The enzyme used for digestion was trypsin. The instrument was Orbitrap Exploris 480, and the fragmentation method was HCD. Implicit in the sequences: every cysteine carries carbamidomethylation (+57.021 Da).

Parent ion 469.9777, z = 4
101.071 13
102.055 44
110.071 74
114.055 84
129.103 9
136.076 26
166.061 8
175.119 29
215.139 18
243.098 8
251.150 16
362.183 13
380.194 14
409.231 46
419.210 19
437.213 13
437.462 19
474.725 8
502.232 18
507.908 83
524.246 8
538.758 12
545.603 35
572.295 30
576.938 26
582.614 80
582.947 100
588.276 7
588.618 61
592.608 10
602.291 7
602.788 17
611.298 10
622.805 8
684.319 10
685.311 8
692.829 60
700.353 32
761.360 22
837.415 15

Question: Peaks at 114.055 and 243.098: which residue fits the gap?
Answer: Gap 129.043: glutamate (E), residue mass 129.043.

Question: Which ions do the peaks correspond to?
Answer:
| m/z | ion |
|---|---|
| 101.071 | immonium Q |
| 102.055 | immonium E |
| 110.071 | immonium H |
| 114.055 | b1 |
| 136.076 | immonium Y |
| 175.119 | y1 |
| 243.098 | b2 |
| 251.150 | internal-LH |
| 362.183 | internal-ELH-H2O |
| 380.194 | internal-ELH |
| 409.231 | y3 |
| 419.210 | y6^2 |
| 474.725 | y7-NH3^2 |
| 507.908 | y11^3 |
| 538.758 | y8-NH3^2 |
| 545.603 | y12^3 |
| 572.295 | y4 |
| 588.618 | y13^3 |
| 602.788 | y9-NH3^2 |
| 611.298 | y9^2 |
| 684.319 | y10-NH3^2 |
| 692.829 | y10^2 |
| 700.353 | y5 |
| 761.360 | y11^2 |
| 837.415 | y6 |

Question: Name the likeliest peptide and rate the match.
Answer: (+42.01)-AELHYQQQHQYPHR 99%

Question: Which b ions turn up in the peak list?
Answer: b1 and b2.

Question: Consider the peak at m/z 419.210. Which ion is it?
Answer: The peak at m/z 419.210 comes from y6^2, that is, the last 6 residues (HQYPHR), charge 2+.

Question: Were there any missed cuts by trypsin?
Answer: No missed cleavages.

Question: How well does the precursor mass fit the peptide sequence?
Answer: The mass error is +2.8 ppm, as the calculated m/z is 469.9764.